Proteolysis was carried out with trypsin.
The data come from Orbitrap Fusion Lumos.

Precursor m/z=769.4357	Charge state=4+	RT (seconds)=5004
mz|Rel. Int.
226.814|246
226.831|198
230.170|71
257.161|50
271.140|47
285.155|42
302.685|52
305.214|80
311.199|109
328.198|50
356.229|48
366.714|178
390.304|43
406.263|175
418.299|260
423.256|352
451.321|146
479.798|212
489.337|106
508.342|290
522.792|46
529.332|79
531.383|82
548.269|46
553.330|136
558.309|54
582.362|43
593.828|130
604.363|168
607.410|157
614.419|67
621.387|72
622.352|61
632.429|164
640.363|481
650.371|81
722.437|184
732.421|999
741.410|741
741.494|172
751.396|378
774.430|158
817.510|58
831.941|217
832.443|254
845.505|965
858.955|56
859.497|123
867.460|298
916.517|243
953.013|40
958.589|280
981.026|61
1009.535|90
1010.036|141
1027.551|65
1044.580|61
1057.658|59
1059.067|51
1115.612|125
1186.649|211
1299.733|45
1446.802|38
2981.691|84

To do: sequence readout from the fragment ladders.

Since the precursor at m/z 769.4357 has charge 4+, its neutral mass is 3073.714 Da.

y ions read from the C-terminal end; the starting point is water plus a proton (19.018):
y1 451.321: +432.303 = K(+304.21)
y2 508.342: +57.021 = G
y3 607.410: +99.068 = V
y4 722.437: +115.027 = D
y5 859.497: +137.060 = H
y6 916.517: +57.020 = G
y7 1044.580: +128.063 = Q
y8 1115.612: +71.032 = A
y9 1186.649: +71.037 = A
y10 1299.733: +113.084 = L/I
y11 1446.802: +147.069 = F
Last y ion to MH+: 1627.92 = a gap of unknown composition

b ions: N-terminus first, starting mass one proton (1.007):
b1 418.299: +417.292 = L/I with the terminal +304.21
b2 489.337: +71.038 = A
b3 604.363: +115.026 = D
b4 732.421: +128.058 = Q
b5 845.505: +113.084 = L/I
b6 958.589: +113.084 = L/I
b7 1057.658: +99.069 = V

Joining the ladders at b 1057.658 and y 1446.802: 571.27 = a gap of unknown composition

Combined: [TMTpro]-LADQLLV{571.27}FLAAQGHDVGK[TMTpro]. These steps give only the mass of each gap. L = Leu or Ile.

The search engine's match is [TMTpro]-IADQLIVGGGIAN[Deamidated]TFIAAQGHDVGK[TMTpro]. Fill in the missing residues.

571.27: GGGIAN[Deamidated]T, 571.260 by calculation
Peptide mass: 3073.706 Da (calculated).

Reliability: very high
What each peak is: 271.14 internal AAQ, 285.16 internal GGGI, 305.21 whole tag, 390.30 a1, 418.30 b1, 451.32 y1, 489.34 b2, 508.34 y2, 522.79 y7++, 558.31 y8++, 593.83 y9++, 604.36 b3, 607.41 y3, 650.37 y10++, 722.44 y4, 732.42 b4, 774.43 y12++, 817.51 a5, 831.94 y13++, 832.44 y13++ isotope, 845.51 b5, 858.96 y14-NH3++, 859.50 y5, 867.46 y14++, 916.52 y6, 958.59 b6, 981.03 y17++, 1009.54 y18++, 1010.04 y18++ isotope, 1027.55 y7-NH3, 1044.58 y7, 1057.66 b7, 1059.07 y19++, 1115.61 y8, 1186.65 y9, 1299.73 y10, 1446.80 y11